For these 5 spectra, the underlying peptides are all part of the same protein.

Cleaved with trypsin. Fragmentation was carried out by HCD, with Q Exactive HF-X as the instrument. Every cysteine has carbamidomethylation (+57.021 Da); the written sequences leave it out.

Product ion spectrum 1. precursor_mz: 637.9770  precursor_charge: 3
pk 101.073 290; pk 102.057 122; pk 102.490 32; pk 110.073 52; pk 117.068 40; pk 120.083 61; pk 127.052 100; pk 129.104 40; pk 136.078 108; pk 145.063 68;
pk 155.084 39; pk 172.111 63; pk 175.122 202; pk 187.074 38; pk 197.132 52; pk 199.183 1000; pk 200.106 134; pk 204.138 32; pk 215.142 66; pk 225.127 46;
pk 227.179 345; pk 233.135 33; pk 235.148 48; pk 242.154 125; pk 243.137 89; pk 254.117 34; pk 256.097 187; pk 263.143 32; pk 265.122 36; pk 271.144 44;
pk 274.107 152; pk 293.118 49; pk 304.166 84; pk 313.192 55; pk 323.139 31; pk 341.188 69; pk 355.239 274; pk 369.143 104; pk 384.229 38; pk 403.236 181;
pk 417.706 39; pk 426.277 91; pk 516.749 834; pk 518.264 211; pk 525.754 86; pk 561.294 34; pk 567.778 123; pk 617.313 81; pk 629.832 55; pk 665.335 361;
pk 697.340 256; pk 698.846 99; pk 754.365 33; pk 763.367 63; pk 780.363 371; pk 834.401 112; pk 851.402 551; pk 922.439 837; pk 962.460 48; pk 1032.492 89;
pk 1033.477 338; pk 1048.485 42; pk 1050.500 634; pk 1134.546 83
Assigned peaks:
101.07	Imm-Q
102.06	Imm-E
110.07	Imm-H
117.07	a2
120.08	Imm-F
127.05	b2-H2O
136.08	Imm-Y
145.06	b2
175.12	y1
256.10	b3-H2O
274.11	b3
417.71	y6^2+
567.78	y9^2+
617.31	y10^2+
697.34	y5
698.85	y11^2+
754.37	y12-H2O^2+
763.37	y12^2+
834.40	y6
962.46	y7
1134.55	y9
Candidate: GSELEYVTAQHPFYDR
Match confidence: very strong
Alternatives: none
Likely interfering peptide: LIQAADFDVER (2+), giving b2 227.18, y2 304.17, b3 355.24, y3 403.24, b4 426.28, y4 518.26, y5 665.34, y6 780.36, y7 851.40, y8 922.44, y9 1050.50

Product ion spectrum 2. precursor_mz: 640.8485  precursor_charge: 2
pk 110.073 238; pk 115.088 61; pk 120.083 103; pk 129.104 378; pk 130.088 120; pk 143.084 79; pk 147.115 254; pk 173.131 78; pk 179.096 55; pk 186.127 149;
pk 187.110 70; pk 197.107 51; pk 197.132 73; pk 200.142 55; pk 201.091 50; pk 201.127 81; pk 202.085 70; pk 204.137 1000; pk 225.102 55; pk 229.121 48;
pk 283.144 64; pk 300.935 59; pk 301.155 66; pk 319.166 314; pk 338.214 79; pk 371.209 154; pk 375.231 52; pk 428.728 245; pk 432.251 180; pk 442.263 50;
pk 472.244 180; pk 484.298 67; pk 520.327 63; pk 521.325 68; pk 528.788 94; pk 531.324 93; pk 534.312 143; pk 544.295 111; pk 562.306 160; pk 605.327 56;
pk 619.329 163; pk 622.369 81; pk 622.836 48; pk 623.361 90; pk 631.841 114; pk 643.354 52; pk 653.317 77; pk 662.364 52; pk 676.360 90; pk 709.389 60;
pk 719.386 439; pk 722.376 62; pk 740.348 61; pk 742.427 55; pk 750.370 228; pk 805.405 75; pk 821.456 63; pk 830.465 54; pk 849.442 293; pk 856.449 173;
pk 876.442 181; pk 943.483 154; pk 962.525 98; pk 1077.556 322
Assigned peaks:
110.07	Imm-H
129.10	y1-H2O
130.09	y1-NH3
147.12	y1
173.13	int. LS-CO
186.13	y2-H2O
187.11	y2-NH3
197.11	int. SH-CO
197.13	a2
201.13	int. LS
204.14	y2
225.10	int. SH
229.12	int. LD
301.16	y3-H2O
319.17	y3
338.21	b3
428.73	y8^2+
432.25	y4
472.24	y9^2+
528.79	y10^2+
531.32	y5
534.31	a5
544.30	b5-H2O
562.31	b5
619.33	b6
631.84	parent-H2O^2+
662.36	y6
719.39	y7
722.38	a7
750.37	b7
849.44	b8
856.45	y8
943.48	y9
962.53	b9
1077.56	b10
Candidate: (-17.03)-QILSHGMVLDGK
Match confidence: very strong
Alternatives: none

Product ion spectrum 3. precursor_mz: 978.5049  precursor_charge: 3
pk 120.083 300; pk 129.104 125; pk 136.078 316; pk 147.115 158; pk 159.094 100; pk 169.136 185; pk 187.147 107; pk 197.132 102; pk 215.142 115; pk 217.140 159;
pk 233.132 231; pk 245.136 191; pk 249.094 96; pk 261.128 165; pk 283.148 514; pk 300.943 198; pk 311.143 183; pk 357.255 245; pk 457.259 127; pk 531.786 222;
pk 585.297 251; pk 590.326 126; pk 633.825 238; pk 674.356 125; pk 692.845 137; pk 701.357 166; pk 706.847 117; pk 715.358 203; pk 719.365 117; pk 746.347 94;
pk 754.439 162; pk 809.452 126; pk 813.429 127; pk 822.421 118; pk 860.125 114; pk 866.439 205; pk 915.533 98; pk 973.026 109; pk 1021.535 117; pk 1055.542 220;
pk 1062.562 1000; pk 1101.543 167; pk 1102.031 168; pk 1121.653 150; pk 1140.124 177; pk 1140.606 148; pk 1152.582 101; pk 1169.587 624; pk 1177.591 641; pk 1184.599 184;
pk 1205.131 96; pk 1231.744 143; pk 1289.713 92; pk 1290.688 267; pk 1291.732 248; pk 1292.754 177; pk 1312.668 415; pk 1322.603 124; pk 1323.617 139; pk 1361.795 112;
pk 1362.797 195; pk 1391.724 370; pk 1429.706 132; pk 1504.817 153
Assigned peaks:
120.08	Imm-F
129.10	y1-H2O
136.08	Imm-Y
147.12	y1
159.09	Imm-W
169.14	int. PV-CO
187.15	int. IT-CO
197.13	int. PV
215.14	int. IT
233.13	int. PY-CO
261.13	int. PY
531.79	y9^2+
585.30	b10^2+
590.33	y5
633.83	b11^2+
701.36	y6-H2O
706.85	b12-NH3^2+
715.36	b12^2+
719.37	y6
754.44	b7
822.42	b14^2+
866.44	y7
1055.54	b9
1062.56	y9
1169.59	b10
1177.59	y10
1290.69	y11
1391.72	y12
1429.71	b12
1504.82	y13
Candidate: RLGVQAEWDNPYITLDPVFESNEIK
Match confidence: very strong
Alternatives: none

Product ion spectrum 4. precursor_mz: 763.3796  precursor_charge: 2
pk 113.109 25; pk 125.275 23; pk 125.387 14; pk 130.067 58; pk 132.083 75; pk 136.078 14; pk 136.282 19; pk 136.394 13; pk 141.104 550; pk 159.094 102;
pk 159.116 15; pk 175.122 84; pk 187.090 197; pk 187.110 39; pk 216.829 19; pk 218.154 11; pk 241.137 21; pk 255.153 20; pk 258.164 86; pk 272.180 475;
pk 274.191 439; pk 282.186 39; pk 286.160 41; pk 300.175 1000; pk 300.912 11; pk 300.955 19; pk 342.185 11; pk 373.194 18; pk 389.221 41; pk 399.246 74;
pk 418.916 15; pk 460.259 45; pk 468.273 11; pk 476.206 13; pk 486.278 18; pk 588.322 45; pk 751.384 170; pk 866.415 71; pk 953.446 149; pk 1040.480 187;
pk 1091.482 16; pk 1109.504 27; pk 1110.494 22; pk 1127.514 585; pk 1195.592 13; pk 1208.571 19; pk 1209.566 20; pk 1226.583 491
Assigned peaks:
136.08	Imm-Y
159.09	Imm-W
159.12	int. VS-CO
175.12	y1
187.11	int. VS
258.16	int. WV-CO
272.18	a2
274.19	y2
286.16	int. WV
300.18	b2
373.19	int. WVS
389.22	y3
399.25	b3
460.26	y4
468.27	b4-H2O
486.28	b4
588.32	y5
751.38	y6
866.42	y7
953.45	y8
1040.48	y9
1109.50	y10-H2O
1110.49	y10-NH3
1127.51	y10
1208.57	y11-H2O
1209.57	y11-NH3
1226.58	y11
Candidate: LWVSSSDYQADVR
Match confidence: very strong
Alternatives: none

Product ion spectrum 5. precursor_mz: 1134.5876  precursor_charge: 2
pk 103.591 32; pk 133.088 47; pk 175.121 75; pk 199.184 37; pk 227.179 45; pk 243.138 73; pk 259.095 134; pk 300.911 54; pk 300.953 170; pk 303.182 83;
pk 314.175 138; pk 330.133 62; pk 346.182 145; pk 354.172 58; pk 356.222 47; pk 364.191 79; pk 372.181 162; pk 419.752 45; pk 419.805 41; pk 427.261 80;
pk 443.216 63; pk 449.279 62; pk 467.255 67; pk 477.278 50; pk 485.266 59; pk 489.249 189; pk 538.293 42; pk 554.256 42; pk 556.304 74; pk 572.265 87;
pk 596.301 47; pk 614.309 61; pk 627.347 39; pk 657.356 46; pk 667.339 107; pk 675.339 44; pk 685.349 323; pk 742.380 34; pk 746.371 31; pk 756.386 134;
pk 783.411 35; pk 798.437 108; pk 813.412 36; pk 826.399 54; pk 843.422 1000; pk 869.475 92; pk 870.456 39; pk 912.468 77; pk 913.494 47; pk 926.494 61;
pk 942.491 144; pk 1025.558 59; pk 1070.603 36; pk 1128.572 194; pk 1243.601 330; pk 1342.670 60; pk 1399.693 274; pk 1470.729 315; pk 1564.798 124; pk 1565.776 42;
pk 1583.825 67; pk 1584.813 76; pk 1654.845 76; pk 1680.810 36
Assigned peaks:
175.12	y1
199.18	int. IL-CO
227.18	int. IL
243.14	int. EI
259.10	b2
303.18	y2
314.18	int. LEA
354.17	b3-H2O
356.22	int. EIL
372.18	b3
427.26	int. ILEA
467.26	b4-H2O
485.27	b4
489.25	y4
596.30	b5-H2O
614.31	b5
657.36	a6
667.34	b6-H2O
685.35	b6
746.37	y6
783.41	y14-H2O^2+
798.44	b7
826.40	y7-NH3
843.42	y7
869.48	b8
926.49	b9
942.49	y8
1025.56	b10
1128.57	y9
1243.60	y10
1342.67	y11
1399.69	y12
1470.73	y13
1583.83	y14
1654.85	y15
Candidate: EEILEAIAGVDWVPAWGEQR
Match confidence: very strong
Alternatives: none

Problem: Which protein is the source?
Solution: Isoleucine--tRNA ligase (ileS, A0A1D2JR27, Brochothrix thermosphacta).

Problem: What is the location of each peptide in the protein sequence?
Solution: RLGVQAEWDNPYITLDPVFESNEIK (141-165), GSELEYVTAQHPFYDR (288-303), EEILEAIAGVDWVPAWGEQR (419-438), QILSHGMVLDGK (579-590), LWVSSSDYQADVR (618-630).

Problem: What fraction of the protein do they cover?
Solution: 9% of the sequence (86 out of 926 residues).